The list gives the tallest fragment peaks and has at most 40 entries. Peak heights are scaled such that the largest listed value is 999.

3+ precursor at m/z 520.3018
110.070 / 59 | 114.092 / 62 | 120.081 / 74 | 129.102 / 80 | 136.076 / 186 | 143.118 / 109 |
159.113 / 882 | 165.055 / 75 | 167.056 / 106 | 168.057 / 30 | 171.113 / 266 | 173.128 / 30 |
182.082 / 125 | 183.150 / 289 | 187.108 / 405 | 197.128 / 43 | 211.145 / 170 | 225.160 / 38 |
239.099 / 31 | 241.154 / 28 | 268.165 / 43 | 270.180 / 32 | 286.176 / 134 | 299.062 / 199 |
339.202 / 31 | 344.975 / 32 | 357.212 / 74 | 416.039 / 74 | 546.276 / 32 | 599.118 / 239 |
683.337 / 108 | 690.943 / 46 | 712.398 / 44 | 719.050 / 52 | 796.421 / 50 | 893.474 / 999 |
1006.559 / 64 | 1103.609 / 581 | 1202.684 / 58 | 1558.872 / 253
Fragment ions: 182.082 y_1 | 546.276 y_4 | 683.337 y_5 | 796.421 y_6 | 893.474 y_7 | 1006.559 y_8 | 1103.609 y_9 | 1202.684 y_10 | 187.108 b_2 | 286.176 b_3 | 357.212 b_4 | 268.165 b_3-H2O | 339.202 b_4-H2O | 159.113 a_2 | 143.118 VA-CO internal | 171.113 VA internal | 183.150 PL-CO internal | 197.128 VP internal | 211.145 PL internal | 270.180 VVA internal | 712.398 PLHRAH internal | 110.070 immonium H | 136.076 immonium Y
Likeliest peptide: SVVAVPLPLHRAHY
How sure: 0.99
Precursor mass error: +3.6 ppm
Explained intensity: 77%
Bonds covered: 10 of 13
From protein: Alpha-2-HS-glycoprotein (AHSG, P12763)
Species: Bos taurus
Measured neutral mass: 1557.884 Da
Residues whose order the peaks leave open: S1-V2, R11-H13

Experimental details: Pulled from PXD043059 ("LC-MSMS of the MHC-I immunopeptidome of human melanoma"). In terms of species, the sample is from Homo sapiens. Data were acquired on peptides that had not been treated with a protease. Spectrometer: orbitrap.